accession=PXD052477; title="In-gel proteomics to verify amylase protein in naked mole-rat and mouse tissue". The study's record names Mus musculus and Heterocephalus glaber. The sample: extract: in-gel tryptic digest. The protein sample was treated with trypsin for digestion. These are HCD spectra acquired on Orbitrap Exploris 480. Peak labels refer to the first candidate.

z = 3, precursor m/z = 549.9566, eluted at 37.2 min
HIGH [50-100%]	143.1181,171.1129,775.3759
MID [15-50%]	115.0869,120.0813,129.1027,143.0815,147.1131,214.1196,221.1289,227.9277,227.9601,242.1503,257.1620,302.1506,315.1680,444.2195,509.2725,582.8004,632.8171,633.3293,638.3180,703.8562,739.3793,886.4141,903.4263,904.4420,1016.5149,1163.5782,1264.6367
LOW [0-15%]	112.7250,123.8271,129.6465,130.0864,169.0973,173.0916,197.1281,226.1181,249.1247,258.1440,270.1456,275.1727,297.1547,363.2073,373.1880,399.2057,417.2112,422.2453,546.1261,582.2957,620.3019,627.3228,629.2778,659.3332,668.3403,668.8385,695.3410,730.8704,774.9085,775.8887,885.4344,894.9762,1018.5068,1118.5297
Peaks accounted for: y1 +K = 147.1131, y2 +Q = 275.1727, y3 +F = 422.2453, y4 +S = 509.2725, y5 +E = 638.3180, y6 +H = 775.3759, y7 +Q = 903.4263, y8 +I = 1016.5149, y9 +F = 1163.5782, y9 2+ = 582.2957, y10 +T = 1264.6367, y10 2+ = 632.8171, y11 2+ +A = 668.3403, y12 2+ +A = 703.8562, y13 2+ +A = 739.3793, y14 2+ +A = 774.9085, b2 +VA = 171.1129, b3 +A = 242.1503, y1-H2O = 129.1027, y1-NH3 = 130.0864, y2-H2O = 257.1620, y2-NH3 = 258.1440, y5-H2O = 620.3019, y7-H2O = 885.4344, y7-NH3 = 886.4141, y11-H2O 2+ = 659.3332, y12-NH3 2+ = 695.3410, y13-NH3 2+ = 730.8704, a2 = 143.1181, internal AA-CO = 115.0869, internal AA = 143.0815, internal AT = 173.0916, internal AAA = 214.1196, internal TF-CO = 221.1289, internal TF = 249.1247, internal AAAT = 315.1680, Imm-F = 120.0813, y9 2+ isotope = 582.8004
Plausible peptides:
* VAAAATFIQHESFQK, 99%
PTMs: none
Chemical formula: C75H114N20O22
Calculated monoisotopic mass: 1646.8417 Da
Share of listed intensity explained: 75%
Cleavages seen: 14 of 14
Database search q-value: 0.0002
Order not shown by the fragments: none